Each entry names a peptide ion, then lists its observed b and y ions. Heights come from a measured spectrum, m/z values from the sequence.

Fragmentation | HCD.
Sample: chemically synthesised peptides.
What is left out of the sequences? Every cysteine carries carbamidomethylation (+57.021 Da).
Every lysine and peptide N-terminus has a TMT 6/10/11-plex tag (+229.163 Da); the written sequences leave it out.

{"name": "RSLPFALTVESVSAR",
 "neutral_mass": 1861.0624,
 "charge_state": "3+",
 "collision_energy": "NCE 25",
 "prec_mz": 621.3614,
 "mz": [175.1190,237.1553,246.1561,293.6974,333.1881,374.2034,415.7579,424.7273,432.2565,451.2765,481.2693,507.8185,519.2885,558.3423,607.8766,648.3311,672.3979,715.9139,747.3995,765.4481,808.9641,830.5086,844.4827,848.4472,901.5457,961.5313,1014.6298,1032.5684,1115.6775,1276.6896],
 "intensity": [0.150,0.030,0.030,0.070,0.120,0.090,0.160,0.080,0.090,0.480,0.070,1.000,0.480,0.910,0.640,1.000,0.620,0.190,0.610,0.080,0.070,0.090,0.080,0.770,0.210,0.240,0.150,0.080,0.080,0.050],
 "label": ["y(1)","b(2) 2+","y(2)","b(3) 2+","y(3)","y(7) 2+","b(5) 2+","y(8) 2+","y(4)","b(6) 2+","y(9) 2+","b(7) 2+","y(5)","b(8) 2+","b(9) 2+","y(6)","b(10) 2+","b(11) 2+","y(7)","b(12) 2+","b(13) 2+","b(5)","b(14) 2+","y(8)","b(6)","y(9)","b(7)","y(10)","b(8)","y(12)"]}

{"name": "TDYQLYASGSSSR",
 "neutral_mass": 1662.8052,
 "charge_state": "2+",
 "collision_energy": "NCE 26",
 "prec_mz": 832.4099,
 "mz": [175.1190,331.2179,446.2448,737.3668,814.3690,850.4508,1013.5141,1218.5750],
 "intensity": [0.167,0.167,1.000,0.167,0.167,0.333,0.167,0.500],
 "label": ["y(1)","b(1)","b(2)","b(4)","y(8)","b(5)","b(6)","y(11)"]}

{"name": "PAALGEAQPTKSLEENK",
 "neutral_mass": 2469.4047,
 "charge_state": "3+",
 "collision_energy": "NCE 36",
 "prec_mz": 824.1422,
 "mz": [327.2230,376.2757,398.2601,469.2972,490.3187,582.3813,619.3613,639.4027,653.3926,703.9164,748.4039,752.4427,761.9533,768.4453,805.4693,816.4720,839.4824,851.9906,861.4879,862.0114,916.5119,926.5327,945.0226,948.5200,967.5410,991.0540,1001.5647,1037.0833,1064.5938,1072.6018,1165.6415,1305.7778,1406.8256,1503.8783],
 "intensity": [0.020,0.490,0.469,0.694,0.388,0.490,0.326,0.184,0.163,0.041,0.306,1.000,0.286,0.571,0.286,0.184,0.388,0.326,0.204,0.102,0.082,0.204,0.428,0.490,0.633,0.163,0.286,0.204,0.041,0.163,0.061,0.102,0.041,0.347],
 "label": ["b(1)","y(1)","b(2)","b(3)","y(2)","b(4)","y(3)","b(5)","y(7) 2+","y(8) 2+","y(4)","y(9) 2+","b(11) 2+","b(6)","b(12) 2+","y(10) 2+","b(7)","y(11) 2+","y(5)","b(13) 2+","y(12) 2+","b(14) 2+","y(13) 2+","y(6)","b(8)","b(15) 2+","y(14) 2+","y(15) 2+","b(9)","y(16) 2+","b(10)","y(7)","y(8)","y(9)"]}

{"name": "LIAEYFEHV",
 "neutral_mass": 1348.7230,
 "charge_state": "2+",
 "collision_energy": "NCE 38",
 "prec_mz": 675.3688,
 "mz": [255.1452,343.2543,384.1878,456.3383,527.3754,531.2562,616.8293,656.4180,694.3195,819.4814,894.3992,966.5498,1095.5924],
 "intensity": [0.930,0.350,0.090,0.340,0.260,0.040,0.160,1.000,0.030,0.870,0.010,0.480,0.510],
 "label": ["y(2)","b(1)","y(3)","b(2)","b(3)","y(4)","b(8) 2+","b(4)","y(5)","b(5)","y(7)","b(6)","b(7)"]}

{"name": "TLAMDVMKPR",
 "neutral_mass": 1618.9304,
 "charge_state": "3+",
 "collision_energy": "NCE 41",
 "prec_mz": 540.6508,
 "mz": [175.1190,272.1717,315.2184,331.2179,380.7387,430.2729,444.3019,515.3391,553.3066,588.8251,629.4296,645.3672,646.3796,674.8903,723.4167,761.4065,859.5385,860.4749,974.5654,991.5154,1105.6060,1176.6431],
 "intensity": [0.450,0.380,0.050,0.360,0.060,0.980,0.420,0.540,0.050,0.100,0.060,0.130,0.150,0.100,0.130,1.000,0.110,0.180,0.100,0.070,0.120,0.140],
 "label": ["y(1)","y(2)","y(3) 2+","b(1)","y(4) 2+","y(5) 2+","b(2)","b(3)","y(7) 2+","y(8) 2+","y(3)","y(9) 2+","b(4)","b(8) 2+","b(9) 2+","b(5)","y(5)","b(6)","y(6)","b(7)","y(7)","y(8)"]}

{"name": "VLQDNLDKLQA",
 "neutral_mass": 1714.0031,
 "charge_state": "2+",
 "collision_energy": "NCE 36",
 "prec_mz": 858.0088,
 "mz": [329.2386,442.3227,570.3813,685.4082,688.4555,692.9136,749.4557,799.4511,803.4824,813.4850,912.5352,916.5665,1027.5621,1030.6094,1145.6364,1273.6949,1386.7791],
 "intensity": [0.930,0.460,0.280,0.760,0.880,0.640,0.420,0.410,0.230,0.580,0.220,0.140,1.000,0.550,0.290,0.260,0.520],
 "label": ["b(1)","b(2)","b(3)","b(4)","y(4)","b(8) 2+","b(9) 2+","b(5)","y(5)","b(10) 2+","b(6)","y(6)","b(7)","y(7)","y(8)","y(9)","y(10)"]}

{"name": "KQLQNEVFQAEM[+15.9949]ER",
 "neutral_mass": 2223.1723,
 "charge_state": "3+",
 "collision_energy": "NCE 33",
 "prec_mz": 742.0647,
 "mz": [175.1190,294.2177,304.1616,358.2470,414.7890,451.1969,478.8183,535.8398,580.2396,600.3611,649.8953,651.2767,723.4294,779.3352,787.4587,822.9773,828.5707,887.4986,926.4036,956.6293,1025.4720,1070.6722,1154.5146,1199.7148,1268.5576,1298.7832,1396.6162],
 "intensity": [0.250,0.100,0.050,0.250,0.270,0.060,0.430,0.300,0.030,1.000,0.570,0.090,0.220,0.060,0.210,0.110,0.030,0.100,0.120,0.020,0.060,0.020,0.020,0.030,0.020,0.020,0.010],
 "label": ["y(1)","b(1) 2+","y(2)","b(2) 2+","b(3) 2+","y(3)","b(4) 2+","b(5) 2+","y(4)","b(6) 2+","b(7) 2+","y(5)","b(8) 2+","y(6)","b(9) 2+","b(10) 2+","b(3)","b(11) 2+","y(7)","b(4)","y(8)","b(5)","y(9)","b(6)","y(10)","b(7)","y(11)"]}

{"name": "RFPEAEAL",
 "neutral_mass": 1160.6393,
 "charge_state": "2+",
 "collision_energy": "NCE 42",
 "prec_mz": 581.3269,
 "mz": [132.1019,203.1390,380.2212,386.2713,415.7397,480.2610,515.7796,533.3397,629.3141,759.4351,830.4722,959.5148],
 "intensity": [0.670,0.360,1.000,0.410,0.380,0.930,0.160,0.070,0.040,0.310,0.140,0.220],
 "label": ["y(1)","y(2)","b(4) 2+","b(1)","b(5) 2+","b(6) 2+","b(7) 2+","b(2)","y(6)","b(4)","b(5)","b(6)"]}

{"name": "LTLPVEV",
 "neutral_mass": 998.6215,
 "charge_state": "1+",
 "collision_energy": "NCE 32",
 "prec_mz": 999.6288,
 "mz": [343.2543,443.2500,444.3019,556.3341,557.3860,654.4388,753.5072,882.5498],
 "intensity": [0.290,0.150,0.830,0.030,1.000,0.050,0.150,0.180],
 "label": ["b(1)","y(4)","b(2)","y(5)","b(3)","b(4)","b(5)","b(6)"]}

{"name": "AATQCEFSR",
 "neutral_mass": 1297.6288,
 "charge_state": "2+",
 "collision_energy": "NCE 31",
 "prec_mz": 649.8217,
 "mz": [175.1190,301.2073,372.2444,409.2194,473.2921,538.2620,601.3507,761.3813,826.3512,890.4240,927.3989,998.4360,1037.4923,1124.5244],
 "intensity": [0.630,0.500,0.320,0.520,0.140,0.120,0.320,0.200,0.170,1.000,0.280,0.710,0.310,0.290],
 "label": ["y(1)","b(1)","b(2)","y(3)","b(3)","y(4)","b(4)","b(5)","y(6)","b(6)","y(7)","y(8)","b(7)","b(8)"]}

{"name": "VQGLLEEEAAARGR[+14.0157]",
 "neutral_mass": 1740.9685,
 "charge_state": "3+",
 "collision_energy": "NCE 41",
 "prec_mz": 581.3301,
 "mz": [189.1346,201.6322,237.1508,246.1561,272.6693,308.1879,329.2386,372.7092,402.2572,437.2305,457.2972,473.2943,501.7518,514.3187,544.3314,558.2938,614.8359,615.3685,627.4027,643.3466,707.3759,740.4868,744.4111,748.9172,777.4279,869.5294,873.4537,998.5720,1002.4963,1115.5803,1127.6146,1198.6517,1269.6888,1285.6859,1413.7445],
 "intensity": [0.240,0.010,0.040,0.220,0.070,0.660,0.370,0.360,0.030,0.360,0.260,0.070,0.090,0.970,0.080,0.100,0.050,0.150,1.000,0.150,0.190,0.390,0.070,0.030,0.020,0.240,0.070,0.100,0.060,0.080,0.050,0.020,0.020,0.030,0.010],
 "label": ["y(1)","y(3) 2+","y(4) 2+","y(2)","y(5) 2+","y(6) 2+","b(1)","y(7) 2+","y(3)","y(8) 2+","b(2)","y(4)","y(9) 2+","b(3)","y(5)","y(10) 2+","y(11) 2+","y(6)","b(4)","y(12) 2+","y(13) 2+","b(5)","y(7)","b(12) 2+","b(13) 2+","b(6)","y(8)","b(7)","y(9)","y(10)","b(8)","b(9)","b(10)","y(12)","y(13)"]}